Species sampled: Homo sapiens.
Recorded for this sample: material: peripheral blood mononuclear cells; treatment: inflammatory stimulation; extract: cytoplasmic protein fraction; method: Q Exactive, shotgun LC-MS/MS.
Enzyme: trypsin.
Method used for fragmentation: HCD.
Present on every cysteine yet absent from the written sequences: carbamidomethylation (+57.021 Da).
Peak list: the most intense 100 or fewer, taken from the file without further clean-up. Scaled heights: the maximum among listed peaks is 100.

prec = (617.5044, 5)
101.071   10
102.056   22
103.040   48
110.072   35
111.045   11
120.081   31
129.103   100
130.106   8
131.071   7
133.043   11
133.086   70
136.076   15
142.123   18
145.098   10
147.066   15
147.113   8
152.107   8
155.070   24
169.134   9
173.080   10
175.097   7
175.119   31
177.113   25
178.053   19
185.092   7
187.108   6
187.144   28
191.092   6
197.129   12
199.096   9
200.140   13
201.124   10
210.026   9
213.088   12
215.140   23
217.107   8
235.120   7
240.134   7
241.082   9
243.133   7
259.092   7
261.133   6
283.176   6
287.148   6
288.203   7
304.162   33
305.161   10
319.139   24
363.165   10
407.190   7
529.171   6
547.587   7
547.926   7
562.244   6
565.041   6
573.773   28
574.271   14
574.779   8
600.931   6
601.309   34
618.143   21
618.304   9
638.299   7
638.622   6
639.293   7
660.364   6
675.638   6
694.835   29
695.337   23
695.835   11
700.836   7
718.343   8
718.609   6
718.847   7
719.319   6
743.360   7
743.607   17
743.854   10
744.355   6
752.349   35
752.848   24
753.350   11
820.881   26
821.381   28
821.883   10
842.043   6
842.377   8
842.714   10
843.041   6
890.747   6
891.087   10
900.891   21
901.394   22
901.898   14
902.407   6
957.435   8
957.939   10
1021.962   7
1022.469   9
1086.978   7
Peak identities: 752.35 = y12^2, 110.07 = immonium H, 304.16 = y2, 175.12 = y1, 694.84 = y11^2, 573.77 = y9^2, 821.38 = y13^2 M+1, 187.14 = a2, 820.88 = y13^2, 752.85 = y12^2 M+1, 695.34 = y11^2 M+1, 215.14 = b2, 901.39 = y14^2 M+1, 102.06 = immonium E, 900.89 = y14^2, 901.90 = y14^2 M+2, 574.27 = y9^2 M+1, 197.13 = b2-18, 695.84 = y11^2 M+2, 133.04 = immonium C(cam), 753.35 = y12^2 M+2, 891.09 = y21^3 M+1, 101.07 = immonium Q, 821.88 = y13^2 M+2, 957.94 = y15^2 M+1, 1022.47 = y16^2 M+1, 957.44 = y15^2, 217.11 = y3^2, 1021.96 = y16^2, 547.93 = y13^3 M+1, 638.30 = y10^2, 547.59 = y13^3, 890.75 = y21^3, 600.93 = y14^3, 562.24 = y4, 902.41 = y14^2 M+3, 638.62 = y15^3
Top hit: LTAKKQELEEICHDLEARVEEEEER
Estimated confidence: 99%
PTMs: only the fixed ones | Chemical formula: C128H211N37O49S | Precursor error: -0.7 ppm | Share of listed intensity explained: 42% | Observed mass: 3082.486 Da | Residues the ladder does not order: L1-T2, A3-K4, K5-E9, A17-E21